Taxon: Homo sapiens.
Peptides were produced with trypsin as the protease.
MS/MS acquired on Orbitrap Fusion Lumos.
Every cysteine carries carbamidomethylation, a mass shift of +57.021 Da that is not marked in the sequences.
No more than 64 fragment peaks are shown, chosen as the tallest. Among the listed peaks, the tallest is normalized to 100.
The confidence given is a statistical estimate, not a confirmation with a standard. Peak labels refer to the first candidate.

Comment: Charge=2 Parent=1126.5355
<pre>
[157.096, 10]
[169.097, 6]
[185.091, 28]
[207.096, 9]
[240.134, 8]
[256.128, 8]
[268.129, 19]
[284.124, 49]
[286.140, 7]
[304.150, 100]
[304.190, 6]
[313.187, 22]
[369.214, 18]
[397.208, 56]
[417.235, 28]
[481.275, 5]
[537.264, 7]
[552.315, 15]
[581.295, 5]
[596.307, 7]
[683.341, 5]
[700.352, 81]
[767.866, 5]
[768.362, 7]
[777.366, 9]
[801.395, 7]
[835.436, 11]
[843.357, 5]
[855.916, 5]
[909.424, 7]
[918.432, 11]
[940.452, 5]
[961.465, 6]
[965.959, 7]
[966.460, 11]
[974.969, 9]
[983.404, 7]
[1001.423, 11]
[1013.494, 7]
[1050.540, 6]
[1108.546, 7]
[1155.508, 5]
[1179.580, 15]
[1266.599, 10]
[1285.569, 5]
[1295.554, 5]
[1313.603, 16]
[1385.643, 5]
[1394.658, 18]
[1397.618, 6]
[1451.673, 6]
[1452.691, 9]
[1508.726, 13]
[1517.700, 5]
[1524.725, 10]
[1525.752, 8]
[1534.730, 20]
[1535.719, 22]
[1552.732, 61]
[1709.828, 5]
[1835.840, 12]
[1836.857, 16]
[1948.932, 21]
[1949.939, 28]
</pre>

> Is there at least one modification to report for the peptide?
No, none to report.

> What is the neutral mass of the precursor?
The m/z less the proton mass (1.00728), all multiplied by 2, is 2251.056 Da.

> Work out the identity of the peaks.
mz,ion
157.096,int. PS-CO
169.097,b2
185.091,int. PS
207.096,y2
240.134,b3
256.128,int. APS
284.124,int. PGE
286.140,y3-H2O
304.150,y3
313.187,int. PSK
397.208,int. PGEL
417.235,y4
481.275,int. PAPSK
552.315,b6
581.295,int. PGELPS
596.307,int. PSKPGE
700.352,y7
767.866,b16-H2O^2+
768.362,b16-NH3^2+
801.395,y8
835.436,b9
909.424,b19-H2O^2+
918.432,b19^2+
965.959,b20-H2O^2+
966.460,b20-NH3^2+
974.969,b20^2+
1050.540,b11
1179.580,b12
1266.599,b13
1313.603,y13-NH3
1394.658,b14
1451.673,b15
1524.725,a16
1534.730,b16-H2O
1535.719,b16-NH3
1552.732,b16
1835.840,b19
1836.857,b19 isotope
1948.932,b20
1949.939,b20 isotope

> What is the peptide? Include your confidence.
#1 APAPSKPGESQESQGTPGELPST [0.99]

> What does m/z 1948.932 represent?
m/z 1948.932, ion b20, the first 20 residues (APAPSKPGESQESQGTPGEL), charge 1+.